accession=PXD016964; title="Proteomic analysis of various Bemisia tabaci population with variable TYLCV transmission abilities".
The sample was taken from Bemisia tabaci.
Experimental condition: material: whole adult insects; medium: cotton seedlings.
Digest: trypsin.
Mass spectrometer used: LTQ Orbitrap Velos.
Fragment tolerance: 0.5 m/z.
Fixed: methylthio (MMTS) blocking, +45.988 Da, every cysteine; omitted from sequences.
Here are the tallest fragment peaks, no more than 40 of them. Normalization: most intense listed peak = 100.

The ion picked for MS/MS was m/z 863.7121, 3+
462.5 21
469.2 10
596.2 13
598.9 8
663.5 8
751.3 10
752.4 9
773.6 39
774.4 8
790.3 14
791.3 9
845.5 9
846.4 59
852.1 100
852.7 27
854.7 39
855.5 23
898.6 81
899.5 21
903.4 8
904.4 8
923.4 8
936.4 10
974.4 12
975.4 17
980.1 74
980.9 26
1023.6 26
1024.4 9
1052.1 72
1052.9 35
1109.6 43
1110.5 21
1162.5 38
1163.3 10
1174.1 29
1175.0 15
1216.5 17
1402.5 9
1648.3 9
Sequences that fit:
1. QNEDGSYSYGYESADGTFKIETK 0.99
Chemical formula: C112H161N27O44
Monoisotopic mass: 2588.1191 Da
Intensity explained: 52%
Backbone bonds with an ion: 11 of 22
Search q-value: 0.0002
Protein match: Cuticular protein (BEMITA_LOCUS6404, A0A9P0A697)
Position in protein: 61-83
Protein's organism: Bemisia tabaci
Order taken from the database: Q1-N2, E3-D4, G10-Y11, A14-D15, G16-K23
Annotated peaks: 462.5 = y8^2, 469.2 = b4-H2O, 598.9 = y11^2, 663.5 = y12^2, 773.6 = y14^2, 854.7 = y15^2, 898.6 = y16^2, 923.4 = y8, 980.1 = y17^2, 1023.6 = y18^2, 1052.1 = y19^2, 1109.6 = y10, 1110.5 = y10 iso1, 1162.5 = b21-H2O^2, 1174.1 = y21^2